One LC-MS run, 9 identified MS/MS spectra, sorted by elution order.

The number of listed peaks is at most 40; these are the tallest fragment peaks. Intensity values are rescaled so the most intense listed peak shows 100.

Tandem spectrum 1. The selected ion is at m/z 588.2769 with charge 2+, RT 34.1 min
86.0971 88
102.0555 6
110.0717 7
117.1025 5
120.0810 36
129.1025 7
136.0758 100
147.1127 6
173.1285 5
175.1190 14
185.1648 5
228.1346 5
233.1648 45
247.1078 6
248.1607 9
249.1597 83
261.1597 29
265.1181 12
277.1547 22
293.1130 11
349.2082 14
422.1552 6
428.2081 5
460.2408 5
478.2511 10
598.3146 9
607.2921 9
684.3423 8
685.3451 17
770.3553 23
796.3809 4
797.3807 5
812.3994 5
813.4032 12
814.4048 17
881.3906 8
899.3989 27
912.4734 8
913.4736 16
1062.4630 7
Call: LYEYEETTK (confidence 99%)
Mods: none | Explained intensity: 63% | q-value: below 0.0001 | Order not shown by the fragments: none
Explained peaks:
147.1127 → y1
248.1607 → y2
349.2082 → y3
478.2511 → y4
607.2921 → y5
770.3553 → y6
899.3989 → y7
1062.4630 → y8
277.1547 → b2
129.1025 → y1-18
460.2408 → y4-18
881.3906 → y7-18
249.1597 → a2
265.1181 → YE-28 internal
293.1130 → YE internal
422.1552 → EYE internal
86.0971 → imm L/I
102.0555 → imm E
136.0758 → imm Y

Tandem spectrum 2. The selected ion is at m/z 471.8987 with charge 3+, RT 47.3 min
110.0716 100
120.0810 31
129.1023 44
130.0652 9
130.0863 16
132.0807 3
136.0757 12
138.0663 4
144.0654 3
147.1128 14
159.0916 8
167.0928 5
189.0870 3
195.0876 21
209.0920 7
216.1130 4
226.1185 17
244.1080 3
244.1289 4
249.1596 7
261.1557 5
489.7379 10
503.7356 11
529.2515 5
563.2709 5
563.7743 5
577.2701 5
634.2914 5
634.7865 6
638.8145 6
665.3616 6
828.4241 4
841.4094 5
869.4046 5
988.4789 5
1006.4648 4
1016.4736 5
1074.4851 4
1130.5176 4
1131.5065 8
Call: HGWERPGWFNK (confidence 99%)
Mods: none | Explained intensity: 68% | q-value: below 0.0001 | Order not shown by the fragments: W3-W8
Explained peaks:
147.1128 → y1
261.1557 → y2
638.8145 → y10(2+)
195.0876 → b2
1006.4648 → b8
503.7356 → b8(2+)
577.2701 → b9(2+)
634.2914 → b10(2+)
129.1023 → y1-18
130.0863 → y1-17
244.1289 → y2-17
167.0928 → a2
216.1130 → GW-28 internal
244.1080 → GW internal
529.2515 → GWER internal
110.0716 → imm H
120.0810 → imm F
159.0916 → imm W

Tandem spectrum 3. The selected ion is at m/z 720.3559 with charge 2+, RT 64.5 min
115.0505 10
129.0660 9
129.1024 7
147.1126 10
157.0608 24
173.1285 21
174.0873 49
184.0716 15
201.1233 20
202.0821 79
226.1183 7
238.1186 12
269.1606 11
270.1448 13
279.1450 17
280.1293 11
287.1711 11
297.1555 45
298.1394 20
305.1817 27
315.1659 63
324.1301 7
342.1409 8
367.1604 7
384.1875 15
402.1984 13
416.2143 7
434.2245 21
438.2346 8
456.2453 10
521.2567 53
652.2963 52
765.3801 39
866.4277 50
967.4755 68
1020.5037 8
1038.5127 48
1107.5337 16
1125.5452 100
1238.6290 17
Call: NSLSAADETPHIGK (confidence 90%)
Mods: none | Explained intensity: 61% | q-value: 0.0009 | Order not shown by the fragments: N1-S2, A6-G13
Explained peaks:
147.1126 → y1
967.4755 → y9
1038.5127 → y10
1125.5452 → y11
1238.6290 → y12
202.0821 → b2
315.1659 → b3
402.1984 → b4
129.1024 → y1-18
1020.5037 → y10-18
1107.5337 → y11-18
184.0716 → b2-18
297.1555 → b3-18
298.1394 → b3-17
384.1875 → b4-18
174.0873 → a2
287.1711 → a3
173.1285 → SL-28 internal
201.1233 → SL internal

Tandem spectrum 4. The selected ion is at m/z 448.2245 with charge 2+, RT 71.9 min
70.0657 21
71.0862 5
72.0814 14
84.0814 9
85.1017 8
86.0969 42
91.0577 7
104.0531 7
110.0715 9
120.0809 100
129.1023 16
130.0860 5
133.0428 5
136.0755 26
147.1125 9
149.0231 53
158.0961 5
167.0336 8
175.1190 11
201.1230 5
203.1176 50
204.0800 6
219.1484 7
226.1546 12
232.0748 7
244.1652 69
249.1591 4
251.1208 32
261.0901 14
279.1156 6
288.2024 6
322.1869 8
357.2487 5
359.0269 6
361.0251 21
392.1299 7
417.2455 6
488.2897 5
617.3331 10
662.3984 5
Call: FMEMLPK (confidence 99%)
Mods: none | Explained intensity: 57% | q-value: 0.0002 | Order not shown by the fragments: F1-M2
Explained peaks:
147.1125 → y1
244.1652 → y2
357.2487 → y3
488.2897 → y4
617.3331 → y5
279.1156 → b2
129.1023 → y1-18
130.0860 → y1-17
226.1546 → y2-18
251.1208 → a2
261.0901 → ME internal
392.1299 → MEM internal
70.0657 → imm P
84.0814 → imm K-17
86.0969 → imm L/I
104.0531 → imm M
120.0809 → imm F

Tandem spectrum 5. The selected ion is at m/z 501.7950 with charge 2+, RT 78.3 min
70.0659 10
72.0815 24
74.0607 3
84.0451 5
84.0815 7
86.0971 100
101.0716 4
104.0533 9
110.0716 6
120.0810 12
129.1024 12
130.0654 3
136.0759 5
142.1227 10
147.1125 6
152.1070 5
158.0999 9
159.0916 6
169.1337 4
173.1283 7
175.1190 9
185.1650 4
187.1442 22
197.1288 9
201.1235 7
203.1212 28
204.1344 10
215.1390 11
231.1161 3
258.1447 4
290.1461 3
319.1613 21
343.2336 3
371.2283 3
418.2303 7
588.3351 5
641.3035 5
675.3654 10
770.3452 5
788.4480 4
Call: LTLSGLVDGK (confidence 99%)
Mods: none | Explained intensity: 65% | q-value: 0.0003 | Order not shown by the fragments: L1-T2, G5-L6
Explained peaks:
147.1125 → y1
204.1344 → y2
319.1613 → y3
418.2303 → y4
588.3351 → y6
675.3654 → y7
788.4480 → y8
215.1390 → b2
129.1024 → y1-18
197.1288 → b2-18
187.1442 → a2
173.1283 → LS-28 internal
201.1235 → LS internal
258.1447 → LSG internal
371.2283 → LSGL internal
72.0815 → imm V
74.0607 → imm T
84.0815 → imm K-17
86.0971 → imm L/I

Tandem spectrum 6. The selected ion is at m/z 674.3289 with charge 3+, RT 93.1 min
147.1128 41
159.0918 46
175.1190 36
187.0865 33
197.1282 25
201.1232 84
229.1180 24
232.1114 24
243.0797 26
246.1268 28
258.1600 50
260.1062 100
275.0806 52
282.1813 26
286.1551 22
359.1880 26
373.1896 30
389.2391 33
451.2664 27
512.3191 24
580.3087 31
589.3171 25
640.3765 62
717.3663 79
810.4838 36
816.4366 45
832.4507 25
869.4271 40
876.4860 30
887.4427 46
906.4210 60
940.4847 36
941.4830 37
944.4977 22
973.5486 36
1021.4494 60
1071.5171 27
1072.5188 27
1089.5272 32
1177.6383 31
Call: IRELQC(cam)SLDGMEAELEK (confidence 99%)
Mods: carbamidomethylation on C6 | Explained intensity: 27% | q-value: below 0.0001 | Order not shown by the fragments: I1-L4, C6-S7, G10-E12, A13-E14, L15-E16
Explained peaks:
147.1128 → y1
389.2391 → y3
589.3171 → y5
906.4210 → y8
1021.4494 → y9
512.3191 → b4
640.3765 → b5
887.4427 → b7
286.1551 → y5-18(2+)
869.4271 → b7-18

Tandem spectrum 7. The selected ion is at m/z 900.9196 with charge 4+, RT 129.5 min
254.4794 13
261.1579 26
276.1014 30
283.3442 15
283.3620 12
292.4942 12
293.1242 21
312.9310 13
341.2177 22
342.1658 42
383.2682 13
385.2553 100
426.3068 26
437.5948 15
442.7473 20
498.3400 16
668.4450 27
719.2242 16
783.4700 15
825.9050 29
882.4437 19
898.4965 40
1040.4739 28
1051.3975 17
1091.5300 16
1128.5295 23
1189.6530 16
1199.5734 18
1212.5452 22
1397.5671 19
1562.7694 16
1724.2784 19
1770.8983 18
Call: SMGFDDAERSEATQALELSEEDYKDDGLIPLR (confidence 90%)
Mods: none | Explained intensity: 37% | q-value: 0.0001 | Order not shown by the fragments: S1-G3, F4-T13, Q14-S19, E20-D22, Y23-K24, G27-L28, P30-R32
Explained peaks:
385.2553 → y3
498.3400 → y4
668.4450 → y6
783.4700 → y7
898.4965 → y8
1189.6530 → y10
1562.7694 → y13
276.1014 → b3
1397.5671 → b13

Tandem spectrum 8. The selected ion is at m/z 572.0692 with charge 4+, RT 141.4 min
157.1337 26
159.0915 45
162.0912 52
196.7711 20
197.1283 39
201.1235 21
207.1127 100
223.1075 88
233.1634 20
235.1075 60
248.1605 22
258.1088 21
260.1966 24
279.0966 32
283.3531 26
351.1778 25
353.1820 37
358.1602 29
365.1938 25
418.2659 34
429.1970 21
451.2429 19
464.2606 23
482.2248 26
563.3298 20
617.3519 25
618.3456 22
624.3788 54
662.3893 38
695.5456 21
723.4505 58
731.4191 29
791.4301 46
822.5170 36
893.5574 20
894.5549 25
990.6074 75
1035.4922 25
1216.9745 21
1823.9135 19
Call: FSYDELALKDLPAVVNHILK (confidence 90%)
Mods: none | Explained intensity: 40% | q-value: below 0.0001 | Order not shown by the fragments: F1-S2, Y3-L11, N16-I18, L19-K20
Explained peaks:
260.1966 → y2
624.3788 → y5
723.4505 → y6
822.5170 → y7
893.5574 → y8
990.6074 → y9
235.1075 → b2
207.1127 → a2
351.1778 → VNH internal
358.1602 → DEL internal
365.1938 → NHI internal
429.1970 → DELA internal
464.2606 → VNHI internal

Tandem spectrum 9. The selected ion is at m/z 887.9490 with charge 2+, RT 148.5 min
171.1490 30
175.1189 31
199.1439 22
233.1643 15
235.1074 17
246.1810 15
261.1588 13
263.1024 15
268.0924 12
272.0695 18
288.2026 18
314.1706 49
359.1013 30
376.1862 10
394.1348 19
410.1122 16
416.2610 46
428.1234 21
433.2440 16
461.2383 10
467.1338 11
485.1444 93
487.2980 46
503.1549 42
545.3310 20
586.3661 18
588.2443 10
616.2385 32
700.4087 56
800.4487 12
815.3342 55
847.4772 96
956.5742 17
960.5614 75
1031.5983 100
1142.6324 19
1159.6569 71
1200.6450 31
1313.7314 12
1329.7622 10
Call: (pyro)-QC(cam)SSGLQALFNVAGAIR (confidence 99%)
Mods: cyclisation to pyroglutamate on the N-terminus and carbamidomethylation on C2 | Explained intensity: 73% | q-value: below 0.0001 | Order not shown by the fragments: Q1-C2, G14-A15
Explained peaks:
175.1189 → y1
288.2026 → y2
416.2610 → y4
487.2980 → y5
586.3661 → y6
700.4087 → y7
847.4772 → y8
960.5614 → y9
1031.5983 → y10
1159.6569 → y11
1329.7622 → y13
272.0695 → b2
359.1013 → b3
503.1549 → b5
616.2385 → b6
815.3342 → b8
1142.6324 → y11-17
428.1234 → b4-18
485.1444 → b5-18
588.2443 → a6
233.1643 → LF-28 internal
261.1588 → LF internal

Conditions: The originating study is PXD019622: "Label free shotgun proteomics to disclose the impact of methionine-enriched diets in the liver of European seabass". Derived from Dicentrarchus labrax. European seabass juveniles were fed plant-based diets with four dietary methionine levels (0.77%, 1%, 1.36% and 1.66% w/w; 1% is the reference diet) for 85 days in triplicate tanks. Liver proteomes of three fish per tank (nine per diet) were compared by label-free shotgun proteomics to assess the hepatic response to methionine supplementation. Experimental condition: material: liver; time: 85 days of feeding. Proteins were proteolysed with trypsin. For these measurements the instrument was Q Exactive.